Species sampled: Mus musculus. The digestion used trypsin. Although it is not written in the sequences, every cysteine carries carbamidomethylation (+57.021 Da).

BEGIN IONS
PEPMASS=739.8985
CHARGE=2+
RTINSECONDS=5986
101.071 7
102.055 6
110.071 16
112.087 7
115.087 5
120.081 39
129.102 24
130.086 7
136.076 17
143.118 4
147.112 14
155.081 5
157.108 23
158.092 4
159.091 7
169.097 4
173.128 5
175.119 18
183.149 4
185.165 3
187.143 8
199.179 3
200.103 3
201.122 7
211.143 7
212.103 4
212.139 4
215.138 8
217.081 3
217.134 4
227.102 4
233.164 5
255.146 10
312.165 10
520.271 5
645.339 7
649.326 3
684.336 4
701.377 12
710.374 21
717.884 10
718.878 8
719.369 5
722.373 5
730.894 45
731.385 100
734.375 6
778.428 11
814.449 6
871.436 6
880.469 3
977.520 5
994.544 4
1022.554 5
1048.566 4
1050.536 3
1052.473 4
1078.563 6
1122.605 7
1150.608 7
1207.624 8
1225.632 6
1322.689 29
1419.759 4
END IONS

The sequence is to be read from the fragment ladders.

Precursor m/z 739.8985 at 2+ works out to 1477.782 Da neutral mass.

From a start of water plus a proton (19.018), the y ions read from the C-terminal end:
y1 175.119: +156.101 = R
y? 701.377: +526.258 = an unassigned stretch
y? 814.449: +113.072 = L/I
y? 977.520: +163.071 = Y
y? 1078.563: +101.043 = T
y? 1225.632: +147.069 = F
y? 1322.689: +97.057 = P
End of the y ladder to MH+: 156.10 = R

b ions in order from the N-terminus, measured from a proton (1.007):
b? 778.428: +777.421 = an unassigned stretch
b? 1022.554: +244.126 = a gap, perhaps F + P, or L/I + M
b? 1150.608: +128.054 = a gap, perhaps Q, or A + G
b? 1207.624: +57.016 = G
MH+ less water exceeds the last b ion by 253.16, corresponding to a gap, perhaps P + R

Joining the ladders at b 1207.624 and y 175.119: 97.05 = P

Putting the steps together: RPFTYL<244.126><128.054>GPR. This is not a full sequence. Any L could be I.

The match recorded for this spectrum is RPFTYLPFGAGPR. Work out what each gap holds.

244.126 Da is PF, whose residues add up to 244.121.
128.054 Da is GA, whose residues add up to 128.059.
Peptide mass: 1477.783 Da (calculated).

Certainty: confident
Assignments: 731.39 -> precursor-NH3²⁺, 730.89 -> precursor-H2O²⁺, 120.08 -> imm. F, 1322.69 -> y12, 157.11 -> y1-H2O, 175.12 -> y1, 136.08 -> imm. Y, 701.38 -> y7, 778.43 -> b6, 255.15 -> y2-NH3, 312.17 -> y3-NH3, 1207.62 -> b11, 112.09 -> imm. R-NH3, 1150.61 -> b10, 1122.61 -> a10, 211.14 -> int LP, 1225.63 -> y11, 814.45 -> y8, 1078.56 -> y10, 977.52 -> y9, 1022.55 -> b8, 155.08 -> int GP, 183.15 -> int LP-CO, 684.34 -> y7-NH3, 994.54 -> a8, 158.09 -> y1-NH3